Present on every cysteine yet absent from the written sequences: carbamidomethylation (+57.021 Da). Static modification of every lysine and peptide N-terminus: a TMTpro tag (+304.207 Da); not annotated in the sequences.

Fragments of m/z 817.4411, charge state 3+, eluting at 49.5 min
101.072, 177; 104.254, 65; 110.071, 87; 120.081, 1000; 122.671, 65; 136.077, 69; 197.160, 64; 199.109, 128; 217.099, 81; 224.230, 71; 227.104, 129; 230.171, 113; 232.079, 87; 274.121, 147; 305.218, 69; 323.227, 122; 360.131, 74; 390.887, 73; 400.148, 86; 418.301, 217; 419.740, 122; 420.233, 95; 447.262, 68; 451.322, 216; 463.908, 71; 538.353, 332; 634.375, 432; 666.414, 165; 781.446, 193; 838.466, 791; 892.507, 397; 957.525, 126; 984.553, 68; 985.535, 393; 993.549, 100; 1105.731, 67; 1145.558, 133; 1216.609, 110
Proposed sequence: LTDFGFCAQITPEQSK - 0.99
Chemical formula: C97[13C]14H174N22[15N]4O33S
Monoisotopic mass: 2449.2808 Da
Error: +8.4 ppm
Explained intensity: 73%
Bond coverage: 12 of 15
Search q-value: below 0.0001
Precursor neutral mass: 2449.301 Da
Fragment ions:
451.322  y1
538.353  y2
666.414  y3
892.507  y5
993.549  y6
418.301  b1
634.375  b3
781.446  b4
838.466  b5
985.535  b6
1145.558  b7
1216.609  b8
199.109  int TP
227.104  int PE
101.072  imm(Q)
120.081  imm(F)
305.218  intact tag

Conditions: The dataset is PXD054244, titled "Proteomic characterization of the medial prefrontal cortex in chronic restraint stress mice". Taxon: Mus musculus. Sample conditions: material: medial prefrontal cortex. The digestion used trypsin. Spectra were acquired on Orbitrap Fusion Lumos.